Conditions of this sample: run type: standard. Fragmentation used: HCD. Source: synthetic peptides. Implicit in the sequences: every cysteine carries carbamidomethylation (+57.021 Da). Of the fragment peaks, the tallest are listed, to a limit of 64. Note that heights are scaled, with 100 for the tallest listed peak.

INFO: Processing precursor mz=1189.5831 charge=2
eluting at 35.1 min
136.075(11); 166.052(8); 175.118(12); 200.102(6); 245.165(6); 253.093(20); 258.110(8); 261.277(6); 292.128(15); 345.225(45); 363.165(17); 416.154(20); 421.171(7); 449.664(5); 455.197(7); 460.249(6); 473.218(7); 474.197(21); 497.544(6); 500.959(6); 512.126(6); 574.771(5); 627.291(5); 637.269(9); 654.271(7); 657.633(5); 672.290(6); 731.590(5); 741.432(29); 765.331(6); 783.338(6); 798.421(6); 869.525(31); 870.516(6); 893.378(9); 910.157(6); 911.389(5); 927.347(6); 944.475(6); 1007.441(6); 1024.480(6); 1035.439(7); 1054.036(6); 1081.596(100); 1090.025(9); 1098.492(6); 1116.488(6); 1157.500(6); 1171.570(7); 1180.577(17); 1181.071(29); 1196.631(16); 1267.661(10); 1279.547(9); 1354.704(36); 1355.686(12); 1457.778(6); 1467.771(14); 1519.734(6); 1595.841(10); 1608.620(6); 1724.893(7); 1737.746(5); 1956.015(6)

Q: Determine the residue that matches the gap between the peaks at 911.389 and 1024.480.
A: Between the peaks lies a gap of 113.091, matching leucine or isoleucine (L/I), for which the residue mass is 113.084.

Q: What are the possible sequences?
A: QAYQYEQISADPDKPLADGIR
How sure: very high

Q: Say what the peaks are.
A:
- 136.075: imm. Y
- 175.118: y1
- 200.102: b2
- 258.110: int(EQ)
- 292.128: int(YQ)
- 345.225: y3
- 363.165: b3
- 421.171: int(QYE)
- 460.249: y4
- 473.218: b4-18
- 474.197: b4-17
- 637.269: b5-17
- 741.432: y7
- 765.331: b6-18
- 783.338: b6
- 798.421: y15^2
- 869.525: y8
- 893.378: b7-18
- 911.389: b7
- 944.475: y17^2
- 1007.441: b8-17
- 1024.480: b8
- 1081.596: y10
- 1090.025: y19^2
- 1180.577: precursor-18^2
- 1181.071: precursor-17^2
- 1196.631: y11
- 1267.661: y12
- 1279.547: b11-18
- 1354.704: y13
- 1467.771: y14
- 1595.841: y15
- 1724.893: y16

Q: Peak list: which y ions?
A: y1, y3, y4, y7, y8, y10, y11, y12, y13, y14, y15, y16, y17 and y19.

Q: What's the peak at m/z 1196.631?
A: m/z 1196.631: y11, the last 11 residues (DPDKPLADGIR), charge 1+.